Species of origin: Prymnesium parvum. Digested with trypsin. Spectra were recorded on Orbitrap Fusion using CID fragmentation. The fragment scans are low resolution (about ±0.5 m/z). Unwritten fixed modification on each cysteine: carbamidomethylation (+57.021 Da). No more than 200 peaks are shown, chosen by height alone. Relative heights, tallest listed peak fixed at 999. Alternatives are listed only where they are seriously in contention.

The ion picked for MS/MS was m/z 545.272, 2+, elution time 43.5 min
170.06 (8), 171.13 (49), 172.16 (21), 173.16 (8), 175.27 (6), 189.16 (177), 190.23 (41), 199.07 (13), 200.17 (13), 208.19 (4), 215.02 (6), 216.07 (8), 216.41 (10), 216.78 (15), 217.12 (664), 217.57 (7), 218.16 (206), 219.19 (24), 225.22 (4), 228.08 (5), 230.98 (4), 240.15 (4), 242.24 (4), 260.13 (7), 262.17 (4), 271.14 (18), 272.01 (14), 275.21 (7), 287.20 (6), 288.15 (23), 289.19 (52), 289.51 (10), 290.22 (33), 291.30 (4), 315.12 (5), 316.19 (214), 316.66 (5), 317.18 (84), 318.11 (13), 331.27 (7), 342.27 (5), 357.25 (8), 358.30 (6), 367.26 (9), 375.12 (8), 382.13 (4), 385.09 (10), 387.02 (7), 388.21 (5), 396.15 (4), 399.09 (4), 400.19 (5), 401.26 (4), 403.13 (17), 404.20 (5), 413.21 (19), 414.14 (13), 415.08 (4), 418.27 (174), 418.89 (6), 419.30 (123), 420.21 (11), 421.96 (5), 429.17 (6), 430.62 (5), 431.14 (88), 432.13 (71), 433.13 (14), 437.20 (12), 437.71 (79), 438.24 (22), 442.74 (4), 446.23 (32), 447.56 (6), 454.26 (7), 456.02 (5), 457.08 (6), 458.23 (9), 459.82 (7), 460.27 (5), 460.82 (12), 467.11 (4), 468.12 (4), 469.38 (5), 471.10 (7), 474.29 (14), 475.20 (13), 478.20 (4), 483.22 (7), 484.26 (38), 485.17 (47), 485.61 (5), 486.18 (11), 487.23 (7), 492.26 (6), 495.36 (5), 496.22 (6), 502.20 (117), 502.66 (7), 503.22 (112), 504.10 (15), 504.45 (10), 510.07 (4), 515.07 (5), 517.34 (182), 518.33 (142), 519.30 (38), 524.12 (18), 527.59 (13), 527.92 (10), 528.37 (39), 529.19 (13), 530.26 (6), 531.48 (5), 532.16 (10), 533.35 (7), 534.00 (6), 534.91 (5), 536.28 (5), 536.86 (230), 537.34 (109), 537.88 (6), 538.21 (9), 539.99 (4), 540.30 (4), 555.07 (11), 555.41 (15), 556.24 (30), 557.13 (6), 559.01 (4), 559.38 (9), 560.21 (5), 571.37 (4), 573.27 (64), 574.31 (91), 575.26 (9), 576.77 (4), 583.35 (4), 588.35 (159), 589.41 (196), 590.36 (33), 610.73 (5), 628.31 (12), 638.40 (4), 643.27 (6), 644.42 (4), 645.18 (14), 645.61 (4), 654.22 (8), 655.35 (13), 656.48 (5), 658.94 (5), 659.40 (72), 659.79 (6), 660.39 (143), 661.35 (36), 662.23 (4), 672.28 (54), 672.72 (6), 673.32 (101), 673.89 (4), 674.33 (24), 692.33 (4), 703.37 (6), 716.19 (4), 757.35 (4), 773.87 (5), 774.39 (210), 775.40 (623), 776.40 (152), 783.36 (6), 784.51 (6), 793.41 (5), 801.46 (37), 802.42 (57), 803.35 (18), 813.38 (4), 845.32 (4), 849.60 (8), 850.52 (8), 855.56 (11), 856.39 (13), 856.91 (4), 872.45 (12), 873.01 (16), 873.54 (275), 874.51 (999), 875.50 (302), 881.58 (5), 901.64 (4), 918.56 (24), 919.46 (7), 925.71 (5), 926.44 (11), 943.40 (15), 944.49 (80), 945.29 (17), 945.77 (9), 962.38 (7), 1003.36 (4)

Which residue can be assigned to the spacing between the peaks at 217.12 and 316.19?
Gap: 99.07 | Match: valine (V) | Residue mass: 99.07

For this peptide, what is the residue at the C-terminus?
K, lysine.

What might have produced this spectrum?
SEVDAAVEAAK
Match probability: 99%

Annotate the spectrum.
189.16 → a2
217.12 → b2
218.16 → y2
288.15 → a3
289.19 → y3
316.19 → b3
418.27 → y4
431.14 → b4
484.26 → b5-H2O
485.17 → b5-NH3
502.20 → b5
517.34 → y5
556.24 → b6-NH3
557.13 → b6-NH3 13C
573.27 → b6
588.35 → y6
659.40 → y7
672.28 → b7
774.39 → y8
801.46 → b8
873.54 → y9